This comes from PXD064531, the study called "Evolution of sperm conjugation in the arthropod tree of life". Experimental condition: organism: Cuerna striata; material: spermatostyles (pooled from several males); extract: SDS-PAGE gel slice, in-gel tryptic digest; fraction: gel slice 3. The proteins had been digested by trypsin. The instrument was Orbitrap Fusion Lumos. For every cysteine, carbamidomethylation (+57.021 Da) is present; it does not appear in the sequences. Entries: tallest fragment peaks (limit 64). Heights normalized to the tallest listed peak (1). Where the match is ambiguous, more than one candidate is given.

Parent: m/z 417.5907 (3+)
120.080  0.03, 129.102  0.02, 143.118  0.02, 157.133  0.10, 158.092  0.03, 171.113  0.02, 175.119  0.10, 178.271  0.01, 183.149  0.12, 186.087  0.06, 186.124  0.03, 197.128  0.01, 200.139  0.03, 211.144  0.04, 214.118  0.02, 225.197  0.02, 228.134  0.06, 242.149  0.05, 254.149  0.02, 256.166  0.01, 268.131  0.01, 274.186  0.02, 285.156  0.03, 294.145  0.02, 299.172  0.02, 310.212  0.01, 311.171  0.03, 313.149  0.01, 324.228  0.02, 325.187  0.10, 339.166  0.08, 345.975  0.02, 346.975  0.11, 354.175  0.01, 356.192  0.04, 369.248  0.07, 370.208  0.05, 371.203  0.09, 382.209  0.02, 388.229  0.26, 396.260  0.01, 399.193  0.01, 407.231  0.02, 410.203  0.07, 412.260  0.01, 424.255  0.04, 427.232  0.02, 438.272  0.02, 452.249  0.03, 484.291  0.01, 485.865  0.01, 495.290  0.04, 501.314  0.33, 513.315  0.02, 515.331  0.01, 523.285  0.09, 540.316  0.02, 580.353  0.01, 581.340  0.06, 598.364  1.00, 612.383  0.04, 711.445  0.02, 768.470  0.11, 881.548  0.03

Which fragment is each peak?
- y1, 175.119
- y2, 274.186
- y3, 388.229
- y4, 501.314
- y5, 598.364
- y6, 711.445
- y7, 768.470
- y8, 881.548
- b3, 256.166
- b4, 370.208
- b6, 540.316
- y1-NH3, 158.092
- y3-NH3, 371.203
- y4-NH3, 484.291
- y5-NH3, 581.340
- b6-NH3, 523.285
- a2, 157.133
- int. LG-CO, 143.118
- int. LG, 171.113
- int. LP-CO, 183.149
- int. AN, 186.087
- int. NV-CO, 186.124
- int. NL-CO, 200.139
- int. LP, 211.144
- int. NV, 214.118
- int. NL, 228.134
- int. NLG, 285.156
- int. LAN, 299.172
- int. LPI, 324.228
- int. PIN, 325.187
- int. ANLG, 356.192
- int. PINV, 424.255
- int. LPIN, 438.272

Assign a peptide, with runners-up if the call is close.
- ALANLGLPINVR (confidence 99%)

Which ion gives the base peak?
m/z 598.364 is labelled y5, which refers to the last 5 residues (PINVR), charge 1+.

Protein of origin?
Cytosol aminopeptidase (g.22071, A0A1B6F9Z0, Cuerna arida), residues 338 to 349 (not unique: other genes encoding it, 2).

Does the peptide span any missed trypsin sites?
No site was missed.